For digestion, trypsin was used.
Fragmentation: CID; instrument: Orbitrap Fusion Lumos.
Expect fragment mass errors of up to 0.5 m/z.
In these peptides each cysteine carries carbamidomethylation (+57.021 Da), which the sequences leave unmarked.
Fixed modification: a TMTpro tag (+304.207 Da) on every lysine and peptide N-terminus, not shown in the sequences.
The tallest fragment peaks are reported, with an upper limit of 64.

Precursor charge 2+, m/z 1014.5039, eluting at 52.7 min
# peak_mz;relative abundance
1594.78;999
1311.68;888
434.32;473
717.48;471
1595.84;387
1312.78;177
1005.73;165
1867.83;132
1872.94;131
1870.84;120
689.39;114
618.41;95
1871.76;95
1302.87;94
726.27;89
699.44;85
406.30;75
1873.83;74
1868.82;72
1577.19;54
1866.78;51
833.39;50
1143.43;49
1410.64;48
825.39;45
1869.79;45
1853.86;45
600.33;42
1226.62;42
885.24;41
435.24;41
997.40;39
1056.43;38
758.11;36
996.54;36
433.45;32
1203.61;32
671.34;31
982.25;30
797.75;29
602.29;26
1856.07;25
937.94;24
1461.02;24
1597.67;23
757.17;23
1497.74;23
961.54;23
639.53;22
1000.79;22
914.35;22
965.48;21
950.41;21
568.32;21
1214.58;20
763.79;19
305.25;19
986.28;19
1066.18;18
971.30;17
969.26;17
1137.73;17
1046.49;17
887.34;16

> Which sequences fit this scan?
  EPSVPASCAVSATYER: very high

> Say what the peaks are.
  568.32 y4
  639.53 y5 +A
  726.27 y6 +S
  825.39 y7 +V
  1056.43 y9 +CA
  1143.43 y10 +S
  1214.58 y11 +A
  1311.68 y12 +P
  1410.64 y13 +V
  1497.74 y14 +S
  1594.78 y15 +P
  434.32 b1 +E
  618.41 b3 +PS
  717.48 b4 +V
  1203.61 b9
  1302.87 b10 +V
  1461.02 b12 +SA
  1853.86 b15 +TYE
  600.33 b3-18
  699.44 b4-18
  406.30 a1
  689.39 a4
  1005.73 p-18^2
  435.24 b1 isotope
  1312.78 y12 isotope
  1595.84 y15 isotope

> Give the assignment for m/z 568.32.
The ion y4 accounts for m/z 568.32: the last 4 residues (TYER), charge 1+.

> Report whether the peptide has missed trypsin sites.
Count: 0.

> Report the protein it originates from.
La-related protein 4B (LARP4B, Q92615), residues 583 to 598.